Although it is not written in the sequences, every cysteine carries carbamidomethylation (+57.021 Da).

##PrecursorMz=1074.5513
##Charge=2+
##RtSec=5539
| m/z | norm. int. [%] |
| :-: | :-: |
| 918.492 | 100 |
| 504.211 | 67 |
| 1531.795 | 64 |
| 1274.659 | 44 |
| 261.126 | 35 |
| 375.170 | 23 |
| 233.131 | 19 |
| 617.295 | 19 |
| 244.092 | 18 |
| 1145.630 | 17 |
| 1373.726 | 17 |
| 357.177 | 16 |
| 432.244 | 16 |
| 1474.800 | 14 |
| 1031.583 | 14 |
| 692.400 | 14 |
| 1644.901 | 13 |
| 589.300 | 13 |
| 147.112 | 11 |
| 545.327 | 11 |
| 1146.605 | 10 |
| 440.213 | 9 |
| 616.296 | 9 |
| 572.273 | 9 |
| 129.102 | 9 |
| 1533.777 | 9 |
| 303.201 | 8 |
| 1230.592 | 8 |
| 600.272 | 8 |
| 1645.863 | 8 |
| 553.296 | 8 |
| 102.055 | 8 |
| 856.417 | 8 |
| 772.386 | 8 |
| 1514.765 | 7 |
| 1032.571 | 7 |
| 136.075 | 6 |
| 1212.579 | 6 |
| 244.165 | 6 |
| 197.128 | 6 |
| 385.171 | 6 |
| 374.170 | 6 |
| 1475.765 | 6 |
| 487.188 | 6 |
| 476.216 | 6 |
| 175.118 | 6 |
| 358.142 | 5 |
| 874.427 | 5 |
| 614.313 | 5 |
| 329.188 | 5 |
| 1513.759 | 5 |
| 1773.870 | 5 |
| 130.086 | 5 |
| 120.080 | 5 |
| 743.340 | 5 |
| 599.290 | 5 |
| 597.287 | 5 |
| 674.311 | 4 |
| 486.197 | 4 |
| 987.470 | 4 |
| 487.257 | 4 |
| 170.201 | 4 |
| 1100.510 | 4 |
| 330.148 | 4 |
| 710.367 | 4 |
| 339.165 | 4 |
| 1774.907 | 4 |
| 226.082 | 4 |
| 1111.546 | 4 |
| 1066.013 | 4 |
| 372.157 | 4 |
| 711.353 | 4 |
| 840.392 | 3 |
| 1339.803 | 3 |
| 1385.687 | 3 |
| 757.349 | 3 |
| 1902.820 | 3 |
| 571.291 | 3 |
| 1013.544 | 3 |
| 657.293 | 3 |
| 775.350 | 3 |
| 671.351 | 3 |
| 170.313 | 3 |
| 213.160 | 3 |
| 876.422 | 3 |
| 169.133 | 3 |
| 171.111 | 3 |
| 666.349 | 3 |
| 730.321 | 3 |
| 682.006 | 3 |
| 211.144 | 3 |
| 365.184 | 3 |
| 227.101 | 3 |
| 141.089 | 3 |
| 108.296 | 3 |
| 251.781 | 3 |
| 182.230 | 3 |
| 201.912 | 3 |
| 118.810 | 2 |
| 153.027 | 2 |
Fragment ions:
y_1 147.112
y_3 303.201
y_4 432.244
y_5 545.327
y_6 692.400
y_8 918.492
y_9 1031.583
y_10 1145.630
y_11 1274.659
y_12 1373.726
y_14 1531.795
y_15 1644.901
b_2 261.126
b_3 375.170
b_4 504.211
b_5 617.295
b_6 674.311
b_8 874.427
b_11 1230.592
y_1-H2O 129.102
y_1-NH3 130.086
y_14-NH3 1514.765
b_2-CH4SO 197.128
b_3-NH3 358.142
b_4-CH4SO 440.213
b_4-H2O 486.197
b_4-NH3 487.188
b_5-CH4SO 553.296
b_5-H2O 599.290
b_5-NH3 600.272
b_6-NH3 657.293
b_7-H2O 757.349
b_8-H2O 856.417
b_11-H2O 1212.579
a_2 233.131
a_4 476.216
a_5 589.300
internal-IG 171.111
internal-IP 211.144
internal-NE-H2O 226.082
internal-PE 227.101
internal-NE 244.092
internal-LNE-H2O 339.165
internal-LNE 357.177
internal-PEF 374.170
internal-IPEF 487.257
internal-PEFIE 616.296
immonium E 102.055
immonium F 120.080
Putative peptide: M[Oxidation]LNEIGTVENIPEFIEGVK 99%
Molecular formula: C95H154N22O32S
Observed mass: 2147.088 Da

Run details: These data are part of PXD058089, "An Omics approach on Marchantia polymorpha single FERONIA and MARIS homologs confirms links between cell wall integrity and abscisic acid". The sample material stems from Marchantia polymorpha. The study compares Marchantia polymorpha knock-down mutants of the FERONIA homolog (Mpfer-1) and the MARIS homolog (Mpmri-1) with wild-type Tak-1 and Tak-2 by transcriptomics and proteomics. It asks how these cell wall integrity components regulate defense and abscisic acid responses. Peptides were produced with trypsin as the protease. Spectra were recorded on Q Exactive Plus using HCD fragmentation.